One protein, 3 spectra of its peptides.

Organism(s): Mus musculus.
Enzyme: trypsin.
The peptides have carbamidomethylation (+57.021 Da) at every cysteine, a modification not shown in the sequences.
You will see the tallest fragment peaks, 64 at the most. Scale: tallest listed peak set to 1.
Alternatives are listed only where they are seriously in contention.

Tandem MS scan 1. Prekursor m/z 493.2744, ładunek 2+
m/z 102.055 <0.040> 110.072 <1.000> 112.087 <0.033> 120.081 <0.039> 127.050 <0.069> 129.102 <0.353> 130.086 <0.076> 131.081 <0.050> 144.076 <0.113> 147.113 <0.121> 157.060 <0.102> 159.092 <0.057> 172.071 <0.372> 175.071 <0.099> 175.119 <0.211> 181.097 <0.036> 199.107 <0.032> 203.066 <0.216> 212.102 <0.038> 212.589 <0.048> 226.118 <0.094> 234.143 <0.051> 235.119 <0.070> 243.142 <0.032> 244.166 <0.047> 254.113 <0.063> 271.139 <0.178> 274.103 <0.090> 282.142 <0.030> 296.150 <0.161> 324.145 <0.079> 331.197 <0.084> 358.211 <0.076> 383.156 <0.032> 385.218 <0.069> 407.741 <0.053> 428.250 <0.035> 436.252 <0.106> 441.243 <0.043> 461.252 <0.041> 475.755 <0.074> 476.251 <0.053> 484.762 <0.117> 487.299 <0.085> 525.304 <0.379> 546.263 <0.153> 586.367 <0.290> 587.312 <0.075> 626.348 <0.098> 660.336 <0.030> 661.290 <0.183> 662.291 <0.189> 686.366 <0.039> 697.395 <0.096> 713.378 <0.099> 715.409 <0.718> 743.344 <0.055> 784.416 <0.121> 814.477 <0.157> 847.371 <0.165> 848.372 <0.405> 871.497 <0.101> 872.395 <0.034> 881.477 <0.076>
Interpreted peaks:
ion	m/z
y1	147.11
y2	234.14
y3	331.20
y4	487.30
y5	586.37
y6	715.41
y6++	358.21
y7	814.48
y7++	407.74
y8	871.50
y8++	436.25
b2	172.07
b3	271.14
y1-H2O	129.10
y1-NH3	130.09
y6-H2O	697.40
b3-NH3	254.11
b4-NH3	383.16
a2	144.08
a3	243.14
prec-NH3++	484.76
EVR internal	385.22
imm. E	102.06
imm. R-NH3	112.09
Peptide: NGVEVRPSK (0.99)
Looks chimeric with: SDASTPPSPK/2 at m/z 493.74, with b2 203.07, y2 244.17, b3 274.10, y4 428.25, y5 525.30, y6 626.35, y7 713.38, y8 784.42

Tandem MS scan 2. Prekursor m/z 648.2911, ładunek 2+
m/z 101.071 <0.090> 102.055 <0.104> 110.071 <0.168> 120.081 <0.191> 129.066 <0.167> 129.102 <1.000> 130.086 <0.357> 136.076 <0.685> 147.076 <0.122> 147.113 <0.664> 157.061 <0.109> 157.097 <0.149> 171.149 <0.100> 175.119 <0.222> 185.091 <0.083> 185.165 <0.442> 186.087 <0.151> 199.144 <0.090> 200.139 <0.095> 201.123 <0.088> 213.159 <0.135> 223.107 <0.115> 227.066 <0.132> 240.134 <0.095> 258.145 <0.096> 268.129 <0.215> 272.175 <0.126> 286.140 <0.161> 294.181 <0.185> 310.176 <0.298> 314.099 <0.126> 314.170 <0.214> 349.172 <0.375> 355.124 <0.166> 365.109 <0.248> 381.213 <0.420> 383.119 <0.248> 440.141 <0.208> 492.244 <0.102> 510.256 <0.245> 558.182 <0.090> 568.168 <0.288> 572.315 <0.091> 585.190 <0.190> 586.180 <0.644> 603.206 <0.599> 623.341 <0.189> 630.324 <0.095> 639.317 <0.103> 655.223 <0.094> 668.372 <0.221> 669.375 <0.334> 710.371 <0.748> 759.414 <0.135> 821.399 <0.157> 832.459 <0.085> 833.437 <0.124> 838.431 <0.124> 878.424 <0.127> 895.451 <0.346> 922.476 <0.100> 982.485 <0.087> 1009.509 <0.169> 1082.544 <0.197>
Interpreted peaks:
ion	m/z
y1	147.11
y2	294.18
y3	381.21
y4	510.26
y5	623.34
y6	710.37
y7	838.43
y8	895.45
y9	982.49
b2	227.07
b3	314.10
y1-H2O	129.10
y1-NH3	130.09
y4-H2O	492.24
y7-NH3	821.40
y8-NH3	878.42
b4-H2O	383.12
b5-H2O	440.14
imm. Q	101.07
imm. E	102.06
imm. F	120.08
Peptide: [Gln->pyro-Glu]-QDSSGQSLESFK (0.99)

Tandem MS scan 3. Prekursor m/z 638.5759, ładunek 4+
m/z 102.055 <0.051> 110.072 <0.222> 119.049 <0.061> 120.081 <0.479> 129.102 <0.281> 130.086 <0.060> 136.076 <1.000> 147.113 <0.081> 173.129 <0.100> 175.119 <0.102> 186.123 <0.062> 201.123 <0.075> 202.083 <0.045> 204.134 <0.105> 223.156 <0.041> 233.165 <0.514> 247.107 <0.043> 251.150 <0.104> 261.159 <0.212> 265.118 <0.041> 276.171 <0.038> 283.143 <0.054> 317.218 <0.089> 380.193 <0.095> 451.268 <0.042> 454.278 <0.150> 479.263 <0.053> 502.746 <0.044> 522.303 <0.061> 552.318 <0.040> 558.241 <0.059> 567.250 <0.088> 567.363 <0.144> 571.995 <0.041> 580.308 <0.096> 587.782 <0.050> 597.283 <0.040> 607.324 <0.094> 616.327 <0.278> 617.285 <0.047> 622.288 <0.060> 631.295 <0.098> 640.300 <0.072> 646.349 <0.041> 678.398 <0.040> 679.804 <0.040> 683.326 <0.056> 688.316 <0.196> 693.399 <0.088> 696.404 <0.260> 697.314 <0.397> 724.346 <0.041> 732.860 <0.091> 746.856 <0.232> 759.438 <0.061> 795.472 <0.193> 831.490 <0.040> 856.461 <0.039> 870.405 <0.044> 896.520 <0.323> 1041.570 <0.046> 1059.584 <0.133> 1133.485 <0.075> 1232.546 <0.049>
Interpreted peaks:
ion	m/z
y1	147.11
y2	204.13
y3	317.22
y4	454.28
y5	567.36
y6	696.40
y7	795.47
y8	896.52
y9	1059.58
b2	261.16
b8++	502.75
b11++	640.30
b13++	746.86
y1-H2O	129.10
y1-NH3	130.09
y2-H2O	186.12
y6-H2O	678.40
y9-H2O	1041.57
b10-H2O++	587.78
b11-H2O++	631.30
b12-H2O++	688.32
b15-NH3++	870.41
a2	233.17
TV-CO internal	173.13
TV internal	201.12
SN internal	202.08
LH-CO internal	223.16
YT-H2O internal	247.11
LH internal	251.15
YT internal	265.12
FK internal	276.17
ELH internal	380.19
VELH internal	479.26
imm. E	102.06
imm. H	110.07
imm. F	120.08
imm. Y	136.08
Peptide: FIFKESHDSTSNVYTVELHIGK (0.99)

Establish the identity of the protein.
Myosin-binding protein C, fast-type (Mybpc2, Q5XKE0).

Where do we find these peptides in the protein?
FIFKESHDSTSNVYTVELHIGK (100-121), QDSSGQSLESFK (154-165), NGVEVRPSK (469-477).

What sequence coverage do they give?
43 out of 1136 residues (4%).